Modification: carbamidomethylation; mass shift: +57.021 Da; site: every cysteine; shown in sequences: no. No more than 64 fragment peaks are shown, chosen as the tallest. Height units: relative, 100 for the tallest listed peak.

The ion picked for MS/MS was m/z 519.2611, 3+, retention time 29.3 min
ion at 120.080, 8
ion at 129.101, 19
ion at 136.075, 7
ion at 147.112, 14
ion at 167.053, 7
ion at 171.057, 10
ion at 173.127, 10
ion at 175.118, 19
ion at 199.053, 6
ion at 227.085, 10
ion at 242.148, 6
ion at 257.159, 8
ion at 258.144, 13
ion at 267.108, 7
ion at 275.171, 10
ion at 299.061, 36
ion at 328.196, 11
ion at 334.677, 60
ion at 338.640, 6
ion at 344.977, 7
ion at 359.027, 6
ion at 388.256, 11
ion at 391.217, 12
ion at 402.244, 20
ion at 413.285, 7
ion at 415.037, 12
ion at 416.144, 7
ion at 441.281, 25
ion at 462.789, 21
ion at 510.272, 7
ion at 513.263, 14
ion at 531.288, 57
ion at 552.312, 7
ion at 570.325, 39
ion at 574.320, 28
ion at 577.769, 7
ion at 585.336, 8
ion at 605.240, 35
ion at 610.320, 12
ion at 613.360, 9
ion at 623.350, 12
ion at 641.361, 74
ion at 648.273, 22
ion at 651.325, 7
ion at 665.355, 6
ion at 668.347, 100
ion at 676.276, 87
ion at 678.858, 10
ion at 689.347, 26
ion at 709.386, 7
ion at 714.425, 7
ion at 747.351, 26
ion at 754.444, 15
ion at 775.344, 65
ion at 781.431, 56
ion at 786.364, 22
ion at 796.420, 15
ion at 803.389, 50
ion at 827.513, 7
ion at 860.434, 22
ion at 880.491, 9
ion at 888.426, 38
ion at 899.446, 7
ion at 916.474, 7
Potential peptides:
1) M(ox)PYT(-h2o)NAVIHEVQR	60%
2) MP(ox)YT(-h2o)NAVIHEVQR	5%
The fragments leave the site open.
Peak annotations (first sequence):
ion at 120.080, 8 ?
ion at 129.101, 19 ?
ion at 136.075, 7 immonium Y
ion at 147.112, 14 ?
ion at 167.053, 7 ?
ion at 171.057, 10 ?
ion at 173.127, 10 ?
ion at 175.118, 19 y1
ion at 199.053, 6 ?
ion at 227.085, 10 b2-H2O
ion at 242.148, 6 ?
ion at 257.159, 8 ?
ion at 258.144, 13 ?
ion at 267.108, 7 internal-HE
ion at 275.171, 10 ?
ion at 299.061, 36 ?
ion at 328.196, 11 ?
ion at 334.677, 60 y5^2
ion at 338.640, 6 ?
ion at 344.977, 7 ?
ion at 359.027, 6 ?
ion at 388.256, 11 ?
ion at 391.217, 12 y6^2
ion at 402.244, 20 y3
ion at 413.285, 7 ?
ion at 415.037, 12 ?
ion at 416.144, 7 ?
ion at 441.281, 25 ?
ion at 462.789, 21 ?
ion at 510.272, 7 ?
ion at 513.263, 14 prec-H2O^3
ion at 531.288, 57 y4
ion at 552.312, 7 ?
ion at 570.325, 39 ?
ion at 574.320, 28 ?
ion at 577.769, 7 b10^2
ion at 585.336, 8 ?
ion at 605.240, 35 b5
ion at 610.320, 12 ?
ion at 613.360, 9 ?
ion at 623.350, 12 ?
ion at 641.361, 74 ?
ion at 648.273, 22 ?
ion at 651.325, 7 y5-NH3
ion at 665.355, 6 ?
ion at 668.347, 100 y5
ion at 676.276, 87 b6
ion at 678.858, 10 ?
ion at 689.347, 26 ?
ion at 709.386, 7 ?
ion at 714.425, 7 ?
ion at 747.351, 26 a7
ion at 754.444, 15 ?
ion at 775.344, 65 b7
ion at 781.431, 56 y6
ion at 786.364, 22 ?
ion at 796.420, 15 ?
ion at 803.389, 50 ?
ion at 827.513, 7 ?
ion at 860.434, 22 a8
ion at 880.491, 9 y7
ion at 888.426, 38 b8
ion at 899.446, 7 ?
ion at 916.474, 7 ?

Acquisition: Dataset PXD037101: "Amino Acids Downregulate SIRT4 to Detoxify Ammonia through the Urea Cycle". Species of origin: Mus musculus. Recorded for this sample: material: liver; extract: carbamyl-lysine peptide immunoenrichment. Digestion was done with trypsin. Instrument: Orbitrap Fusion Lumos (fragmentation by HCD).